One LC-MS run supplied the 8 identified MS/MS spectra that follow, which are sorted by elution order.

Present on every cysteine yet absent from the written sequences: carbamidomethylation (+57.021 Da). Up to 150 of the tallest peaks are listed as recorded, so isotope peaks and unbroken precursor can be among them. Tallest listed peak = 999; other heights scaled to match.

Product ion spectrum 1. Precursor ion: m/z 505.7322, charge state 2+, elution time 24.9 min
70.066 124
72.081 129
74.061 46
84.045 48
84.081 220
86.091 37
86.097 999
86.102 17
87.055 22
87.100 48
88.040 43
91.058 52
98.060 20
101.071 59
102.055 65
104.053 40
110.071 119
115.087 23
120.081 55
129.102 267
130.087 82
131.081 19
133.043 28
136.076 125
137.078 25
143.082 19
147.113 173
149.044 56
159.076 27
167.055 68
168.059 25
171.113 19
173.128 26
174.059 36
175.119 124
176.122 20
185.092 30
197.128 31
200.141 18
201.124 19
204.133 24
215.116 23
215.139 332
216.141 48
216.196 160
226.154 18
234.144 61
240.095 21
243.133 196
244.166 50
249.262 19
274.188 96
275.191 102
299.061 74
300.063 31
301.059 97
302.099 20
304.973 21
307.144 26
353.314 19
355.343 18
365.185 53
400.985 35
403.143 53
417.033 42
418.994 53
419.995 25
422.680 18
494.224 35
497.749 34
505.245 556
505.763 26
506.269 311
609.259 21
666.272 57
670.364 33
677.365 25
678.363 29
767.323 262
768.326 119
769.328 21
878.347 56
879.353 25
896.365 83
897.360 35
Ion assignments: 86.097 = imm L/I | 215.139 = a2 | 129.102 = y1-H2O | 767.323 = y7 | 84.081 = imm K-NH3 | 243.133 = b2 | 147.113 = y1 | 768.326 = y7 iso1 | 896.365 = y8 | 130.087 = y1-NH3 | 102.055 = imm E | 234.144 = y2 | 666.272 = y6 | 878.347 = y8-H2O | 365.185 = y3 | 403.143 = internal ETGD | 216.141 = a2 iso1 | 87.100 = imm L/I iso1 | 84.045 = imm E-H2O | 74.061 = imm T | 88.040 = imm D | 104.053 = imm M | 897.360 = y8 iso1 | 494.224 = y4 | 159.076 = internal TG | 879.353 = y8-H2O iso1 | 769.328 = y7 iso2 | 609.259 = y5 | 302.099 = internal GDE | 131.081 = internal TG-CO
Interpretation: IETGDEMSK at M+1
Estimated probability: 99%
PTMs: none | Formula: C40H68N10O18S | Monoisotopic mass: 1008.4434 Da | Matched intensity: 52% | Bonds covered: 8 of 8 | Observed mass: 1009.450 Da (M+1 peak)

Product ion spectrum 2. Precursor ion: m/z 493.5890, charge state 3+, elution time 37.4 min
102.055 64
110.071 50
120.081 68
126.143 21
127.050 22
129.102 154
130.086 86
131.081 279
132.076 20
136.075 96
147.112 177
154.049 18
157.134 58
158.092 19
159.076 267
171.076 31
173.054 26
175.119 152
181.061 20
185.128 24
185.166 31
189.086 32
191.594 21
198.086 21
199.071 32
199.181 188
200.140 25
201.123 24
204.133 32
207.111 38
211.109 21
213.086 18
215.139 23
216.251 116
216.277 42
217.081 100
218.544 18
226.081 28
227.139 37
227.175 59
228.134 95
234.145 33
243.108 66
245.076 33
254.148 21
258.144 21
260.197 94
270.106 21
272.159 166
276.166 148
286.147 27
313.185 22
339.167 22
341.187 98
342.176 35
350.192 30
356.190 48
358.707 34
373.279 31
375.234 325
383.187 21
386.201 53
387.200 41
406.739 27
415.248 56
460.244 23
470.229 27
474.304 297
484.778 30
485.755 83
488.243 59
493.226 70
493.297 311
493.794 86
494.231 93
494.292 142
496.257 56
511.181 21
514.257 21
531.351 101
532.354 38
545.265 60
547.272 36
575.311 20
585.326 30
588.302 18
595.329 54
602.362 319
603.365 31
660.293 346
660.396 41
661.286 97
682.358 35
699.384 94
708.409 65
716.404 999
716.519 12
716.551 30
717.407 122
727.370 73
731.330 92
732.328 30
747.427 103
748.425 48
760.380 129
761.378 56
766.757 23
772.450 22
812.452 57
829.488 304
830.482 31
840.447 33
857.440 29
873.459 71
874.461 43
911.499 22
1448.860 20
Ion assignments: 660.293 = b6 | 147.112 = y1 | 129.102 = y1-H2O | 747.427 = y7 | 531.351 = y5 | 260.197 = y2 | 731.330 = b7 | 130.086 = y1-NH3 | 102.055 = imm E | 545.265 = b5 | 488.243 = b4 | 748.425 = y7 iso1 | 660.396 = y6 | 532.354 = y5 iso1 | 373.279 = y3 | 732.328 = b7 iso1 | 470.229 = b4-H2O | 286.147 = b2 | 588.302 = y12-NH3²⁺
Interpretation: RETTGDASESALLK at M+1
Estimated probability: 99%
PTMs: none | Formula: C60H104N18O25 | Monoisotopic mass: 1476.7420 Da | Matched intensity: 17% | Bonds covered: 10 of 13 | Observed mass: 1477.745 Da (M+1 peak)

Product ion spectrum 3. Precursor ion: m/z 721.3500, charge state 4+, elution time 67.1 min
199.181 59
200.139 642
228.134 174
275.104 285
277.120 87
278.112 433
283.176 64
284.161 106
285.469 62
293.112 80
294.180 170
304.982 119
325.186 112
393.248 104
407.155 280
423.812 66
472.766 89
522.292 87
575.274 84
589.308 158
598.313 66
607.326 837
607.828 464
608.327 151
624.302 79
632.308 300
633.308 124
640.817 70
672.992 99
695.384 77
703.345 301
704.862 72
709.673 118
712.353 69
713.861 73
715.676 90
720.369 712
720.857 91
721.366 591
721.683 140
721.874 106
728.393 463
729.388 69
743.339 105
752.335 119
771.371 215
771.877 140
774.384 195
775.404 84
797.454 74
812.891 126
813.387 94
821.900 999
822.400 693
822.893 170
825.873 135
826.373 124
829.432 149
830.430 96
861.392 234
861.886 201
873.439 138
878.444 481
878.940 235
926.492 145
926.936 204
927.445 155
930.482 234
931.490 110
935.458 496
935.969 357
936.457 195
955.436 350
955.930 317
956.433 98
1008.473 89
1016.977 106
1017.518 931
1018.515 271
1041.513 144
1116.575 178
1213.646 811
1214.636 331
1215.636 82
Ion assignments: 955.436 = b18²⁺ | 955.930 = b18²⁺ iso1 | 703.345 = y7 | 632.308 = y6 | 861.392 = b16²⁺ | 774.384 = y8 | 873.439 = y9 | 825.873 = b15²⁺ | 633.308 = y6 iso1 | 826.373 = b15²⁺ iso1 | 752.335 = b14²⁺ | 743.339 = b14-H2O²⁺ | 956.433 = b18²⁺ iso2
Interpretation: LSHDNDAEVAHNSIFAMGVVAAGTNNAR at M+1
Estimated probability: 90%
PTMs: none | Formula: C120H189N39O42S | Monoisotopic mass: 2880.3573 Da | Matched intensity: 13% | Bonds covered: 8 of 27 | Observed mass: 2881.371 Da (M+1 peak)

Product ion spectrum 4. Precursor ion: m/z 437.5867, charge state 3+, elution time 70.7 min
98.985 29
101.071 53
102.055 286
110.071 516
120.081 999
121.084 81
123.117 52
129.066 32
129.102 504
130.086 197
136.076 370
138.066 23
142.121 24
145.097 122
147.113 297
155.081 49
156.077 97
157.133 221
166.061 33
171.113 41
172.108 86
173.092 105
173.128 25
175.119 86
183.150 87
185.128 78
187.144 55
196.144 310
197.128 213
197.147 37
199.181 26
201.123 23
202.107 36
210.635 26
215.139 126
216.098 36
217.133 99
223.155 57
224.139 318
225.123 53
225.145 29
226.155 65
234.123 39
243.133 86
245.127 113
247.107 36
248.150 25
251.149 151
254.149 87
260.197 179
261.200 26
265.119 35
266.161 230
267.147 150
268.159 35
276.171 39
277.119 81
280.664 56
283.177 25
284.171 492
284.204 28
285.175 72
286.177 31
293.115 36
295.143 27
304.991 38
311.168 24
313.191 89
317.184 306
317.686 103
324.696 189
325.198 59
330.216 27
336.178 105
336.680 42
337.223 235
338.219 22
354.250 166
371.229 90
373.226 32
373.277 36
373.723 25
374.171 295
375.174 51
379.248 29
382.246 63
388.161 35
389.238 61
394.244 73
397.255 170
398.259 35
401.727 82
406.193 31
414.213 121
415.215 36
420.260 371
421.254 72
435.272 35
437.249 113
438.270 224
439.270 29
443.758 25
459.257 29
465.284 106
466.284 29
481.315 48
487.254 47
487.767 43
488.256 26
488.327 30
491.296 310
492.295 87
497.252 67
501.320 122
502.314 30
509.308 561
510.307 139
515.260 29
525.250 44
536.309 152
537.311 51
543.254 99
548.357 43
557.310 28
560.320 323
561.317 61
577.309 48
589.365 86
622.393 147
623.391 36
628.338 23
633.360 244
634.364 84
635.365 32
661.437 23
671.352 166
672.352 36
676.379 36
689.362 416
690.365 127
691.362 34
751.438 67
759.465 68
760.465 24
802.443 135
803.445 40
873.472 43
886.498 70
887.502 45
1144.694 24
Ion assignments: 120.081 = imm F | 129.102 = y1-H2O | 317.184 = y5²⁺ | 147.113 = y1 | 374.171 = internal PFE | 102.055 = imm E | 633.360 = y5 | 130.086 = y1-NH3 | 260.197 = y2 | 536.309 = y4 | 267.147 = a2 | 317.686 = y5²⁺ iso1 | 371.229 = y3-H2O | 254.149 = internal PGV | 634.364 = y5 iso1 | 121.084 = imm F iso1 | 886.498 = y8 | 382.246 = internal KPGV | 389.238 = y3 | 537.311 = y4 iso1 | 375.174 = internal PFE iso1 | 577.309 = b5 | 487.254 = internal PFEI | 887.502 = y8 iso1 | 676.379 = b6 | 635.365 = y5 iso2 | 295.143 = b2 | 488.256 = internal PFEI iso1 | 261.200 = y2 iso1 | 283.177 = internal KPG | 443.758 = y8²⁺
Interpretation: FFKPGVPFEIK at M+2
Estimated probability: 99%
PTMs: none | Formula: C67H97N13O14 | Monoisotopic mass: 1307.7278 Da | Matched intensity: 29% | Bonds covered: 8 of 10 | Observed mass: 1309.738 Da (M+2 peak)

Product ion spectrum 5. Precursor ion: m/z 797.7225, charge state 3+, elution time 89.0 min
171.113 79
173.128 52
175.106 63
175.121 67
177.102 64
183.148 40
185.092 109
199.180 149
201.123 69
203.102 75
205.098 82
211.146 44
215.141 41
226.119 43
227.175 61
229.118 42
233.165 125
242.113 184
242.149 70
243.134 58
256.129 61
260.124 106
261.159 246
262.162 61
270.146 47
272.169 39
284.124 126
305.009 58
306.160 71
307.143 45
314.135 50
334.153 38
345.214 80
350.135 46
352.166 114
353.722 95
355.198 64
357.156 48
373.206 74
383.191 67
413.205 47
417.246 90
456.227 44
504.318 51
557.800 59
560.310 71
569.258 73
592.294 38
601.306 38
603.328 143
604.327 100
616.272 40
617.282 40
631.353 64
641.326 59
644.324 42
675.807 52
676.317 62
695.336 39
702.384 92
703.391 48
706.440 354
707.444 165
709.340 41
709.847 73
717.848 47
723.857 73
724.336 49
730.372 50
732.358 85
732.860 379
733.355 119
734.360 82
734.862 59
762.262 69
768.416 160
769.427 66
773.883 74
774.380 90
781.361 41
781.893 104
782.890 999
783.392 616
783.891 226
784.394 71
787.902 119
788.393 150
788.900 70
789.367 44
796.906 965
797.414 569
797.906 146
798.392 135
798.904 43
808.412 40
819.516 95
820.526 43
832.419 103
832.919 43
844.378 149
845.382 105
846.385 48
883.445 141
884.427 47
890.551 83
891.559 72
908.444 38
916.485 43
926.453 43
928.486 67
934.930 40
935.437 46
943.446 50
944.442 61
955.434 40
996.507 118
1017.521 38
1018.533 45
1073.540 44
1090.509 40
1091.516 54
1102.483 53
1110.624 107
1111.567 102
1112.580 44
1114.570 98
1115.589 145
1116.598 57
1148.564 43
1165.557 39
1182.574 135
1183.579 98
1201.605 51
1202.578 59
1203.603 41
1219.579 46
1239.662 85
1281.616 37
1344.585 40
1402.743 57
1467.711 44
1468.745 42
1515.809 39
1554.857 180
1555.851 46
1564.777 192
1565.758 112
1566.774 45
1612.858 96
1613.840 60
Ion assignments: 782.890 = y16²⁺ | 783.392 = y16²⁺ iso1 | 783.891 = y16²⁺ iso2 | 1564.777 = y16 | 768.416 = y8 | 883.445 = y9 | 1182.574 = y12 | 284.124 = internal PGE | 996.507 = y10 | 352.166 = b3 | 832.419 = y17²⁺ | 1111.567 = y11 | 1183.579 = y12 iso1 | 774.380 = y16-NH3²⁺ | 205.098 = b2 | 773.883 = y16-H2O²⁺ | 569.258 = internal PGEVAD | 560.310 = y6 | 784.394 = y16²⁺ iso3 | 175.121 = y1 | 383.191 = internal VPGE | 355.198 = internal TVPG | 177.102 = a2 | 631.353 = y7 | 641.326 = y13²⁺ | 1091.516 = b10-H2O iso1 | 935.437 = b18-H2O²⁺ iso1 | 1112.580 = y11 iso1 | 1467.711 = y15 | 926.453 = y19²⁺ | 832.919 = y17²⁺ iso1 | 1090.509 = b10-H2O | 934.930 = b18-H2O²⁺ | 1165.557 = y12-NH3 | 334.153 = b3-H2O
Interpretation: GFFWSTVPGEVADLDHAGGLTGR at M+2
Estimated probability: 90%
PTMs: none | Formula: C108H157N29O33 | Monoisotopic mass: 2388.1499 Da | Matched intensity: 30% | Bonds covered: 15 of 22 | Observed mass: 2390.146 Da (M+2 peak)

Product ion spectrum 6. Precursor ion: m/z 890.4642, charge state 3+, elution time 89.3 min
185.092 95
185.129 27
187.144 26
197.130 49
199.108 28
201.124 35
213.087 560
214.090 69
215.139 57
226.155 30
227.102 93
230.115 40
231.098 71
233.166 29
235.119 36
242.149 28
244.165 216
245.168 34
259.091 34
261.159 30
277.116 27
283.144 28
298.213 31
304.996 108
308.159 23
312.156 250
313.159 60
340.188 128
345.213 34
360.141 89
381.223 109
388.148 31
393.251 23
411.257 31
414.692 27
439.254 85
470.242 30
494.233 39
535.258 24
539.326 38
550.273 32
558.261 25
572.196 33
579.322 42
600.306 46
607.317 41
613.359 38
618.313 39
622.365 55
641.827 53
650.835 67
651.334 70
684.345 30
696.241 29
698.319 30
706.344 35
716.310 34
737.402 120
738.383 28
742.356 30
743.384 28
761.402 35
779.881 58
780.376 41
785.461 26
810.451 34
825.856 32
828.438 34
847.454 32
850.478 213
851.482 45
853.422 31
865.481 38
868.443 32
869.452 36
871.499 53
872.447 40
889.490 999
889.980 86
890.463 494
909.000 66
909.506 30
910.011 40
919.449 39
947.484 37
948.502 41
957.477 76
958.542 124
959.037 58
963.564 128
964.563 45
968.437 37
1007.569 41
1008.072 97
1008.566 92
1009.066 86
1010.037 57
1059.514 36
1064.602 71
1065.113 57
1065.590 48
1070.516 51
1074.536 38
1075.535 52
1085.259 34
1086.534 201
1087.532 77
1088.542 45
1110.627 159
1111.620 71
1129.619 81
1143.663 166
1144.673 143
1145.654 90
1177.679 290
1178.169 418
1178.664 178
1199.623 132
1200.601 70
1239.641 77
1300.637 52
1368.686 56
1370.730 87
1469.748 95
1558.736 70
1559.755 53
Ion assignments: 244.165 = y2 | 850.478 = y7 | 1086.534 = b9 | 1110.627 = y9 | 1199.623 = b10 | 963.564 = y8 | 737.402 = y6 | 381.223 = y3 | 1469.748 = y12 | 360.141 = internal TEE | 1087.532 = b9 iso1 | 957.477 = b8 | 651.334 = b11²⁺ iso1 | 1558.736 = b13 | 650.835 = b11²⁺ | 779.881 = b13²⁺ | 622.365 = y5 | 641.827 = b11-H2O²⁺ | 1300.637 = b11 | 600.306 = b10²⁺ | 1088.542 = b9 iso2 | 851.482 = y7 iso1 | 964.563 = y8 iso1 | 494.233 = internal DQLH | 613.359 = b5 | 706.344 = b12-H2O²⁺ | 245.168 = y2 iso1 | 828.438 = b7 | 810.451 = b7-H2O | 847.454 = y14-H2O²⁺ | 853.422 = b14²⁺ | 470.242 = b8-H2O²⁺ | 226.155 = y2-H2O | 535.258 = b9-NH3²⁺
Interpretation: KIEIENTEEITEEFLLDQLHPK at M+1
Estimated probability: 99%
PTMs: none | Formula: C119H190N28O41 | Monoisotopic mass: 2667.3643 Da | Matched intensity: 25% | Bonds covered: 13 of 21 | Observed mass: 2668.371 Da (M+1 peak)

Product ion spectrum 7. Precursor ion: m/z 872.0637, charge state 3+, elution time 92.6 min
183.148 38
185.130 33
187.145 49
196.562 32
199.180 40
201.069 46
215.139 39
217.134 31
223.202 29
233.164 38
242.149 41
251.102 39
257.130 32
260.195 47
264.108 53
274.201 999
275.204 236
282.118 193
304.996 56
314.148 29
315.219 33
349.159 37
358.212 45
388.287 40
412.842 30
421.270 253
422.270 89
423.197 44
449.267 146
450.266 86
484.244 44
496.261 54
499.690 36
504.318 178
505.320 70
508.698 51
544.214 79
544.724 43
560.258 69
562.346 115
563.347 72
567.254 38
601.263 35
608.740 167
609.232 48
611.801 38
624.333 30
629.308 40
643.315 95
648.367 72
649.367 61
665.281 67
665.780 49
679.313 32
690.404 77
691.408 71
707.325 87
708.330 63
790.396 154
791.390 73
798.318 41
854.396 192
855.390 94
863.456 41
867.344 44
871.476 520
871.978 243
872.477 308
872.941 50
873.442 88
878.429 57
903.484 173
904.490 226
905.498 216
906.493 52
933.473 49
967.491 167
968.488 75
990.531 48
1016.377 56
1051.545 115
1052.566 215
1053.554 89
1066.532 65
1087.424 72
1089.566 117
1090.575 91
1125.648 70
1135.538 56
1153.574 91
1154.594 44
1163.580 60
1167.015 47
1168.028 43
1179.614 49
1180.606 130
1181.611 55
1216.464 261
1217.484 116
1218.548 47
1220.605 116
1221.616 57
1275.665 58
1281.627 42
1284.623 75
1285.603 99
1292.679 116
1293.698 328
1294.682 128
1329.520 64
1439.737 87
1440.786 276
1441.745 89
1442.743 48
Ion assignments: 1216.464 = b12 | 904.490 = y7-CH4SO iso1 | 905.498 = y7-CH4SO iso2 | 282.118 = b3 | 854.396 = y6 | 903.484 = y7-CH4SO | 608.740 = b12²⁺ | 967.491 = y7 | 790.396 = y13-H2O²⁺ | 1153.574 = y9 | 707.325 = y5 | 544.214 = b11²⁺ | 1284.623 = y10 | 968.488 = y7 iso1 | 1087.424 = b11 | 560.258 = y4 | 665.281 = b13²⁺ | 1066.532 = y8 | 708.330 = y5 iso1 | 1016.377 = b10 | 496.261 = y4-CH4SO | 264.108 = b3-H2O | 906.493 = y7-CH4SO iso3 | 508.698 = b10²⁺ | 665.780 = b13²⁺ iso1 | 867.344 = b9-H2O | 423.197 = y3 | 484.244 = y7²⁺ | 798.318 = b8 | 567.254 = b6 | 499.690 = b10-H2O²⁺
Interpretation: SGHPTSCASMAEIMSVLFFHTM(ox)R at M+1
Estimated probability: 98%
PTMs: oxidation on M22 | Formula: C111H173N31O34S4 | Monoisotopic mass: 2612.1644 Da | Matched intensity: 27% | Bonds covered: 14 of 22 | Observed mass: 2613.169 Da (M+1 peak)

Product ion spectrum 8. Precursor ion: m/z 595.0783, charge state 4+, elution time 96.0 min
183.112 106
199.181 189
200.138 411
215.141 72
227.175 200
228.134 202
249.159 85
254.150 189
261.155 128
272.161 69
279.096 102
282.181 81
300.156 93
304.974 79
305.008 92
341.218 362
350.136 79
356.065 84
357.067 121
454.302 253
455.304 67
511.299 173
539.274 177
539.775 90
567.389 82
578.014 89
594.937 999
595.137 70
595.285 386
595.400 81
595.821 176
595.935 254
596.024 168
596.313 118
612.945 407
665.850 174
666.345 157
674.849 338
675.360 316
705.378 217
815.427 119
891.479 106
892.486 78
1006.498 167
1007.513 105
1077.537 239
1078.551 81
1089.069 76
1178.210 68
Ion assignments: 200.138 = a2 | 341.218 = b3 | 674.849 = y13²⁺ | 454.302 = b4 | 1077.537 = y10 | 705.378 = y6 | 228.134 = b2 | 227.175 = internal LL | 199.181 = internal LL-CO | 254.150 = internal IGT-H2O | 539.274 = y10²⁺ | 665.850 = y13-H2O²⁺ | 511.299 = y4 | 1006.498 = y9 | 666.345 = y13-H2O²⁺ iso1 | 261.155 = y2 | 815.427 = y16-H2O²⁺ | 891.479 = y8 | 279.096 = internal YD | 300.156 = internal DAI | 539.775 = y10²⁺ iso1 | 567.389 = b5 | 350.136 = internal YDA | 892.486 = y8 iso1 | 215.141 = internal TL | 272.161 = internal IGT | 455.304 = b4 iso1
Interpretation: NLLILYDAIGTLADSVGHHLNK
Estimated probability: 99%
PTMs: none | Formula: C107H173N29O32 | Monoisotopic mass: 2376.2801 Da | Precursor error: +1.7 ppm | Matched intensity: 53% | Bonds covered: 11 of 21 | Observed mass: 2376.284 Da

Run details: Digestion protease: trypsin. MS instrument: Q Exactive HF-X | fragmentation: HCD.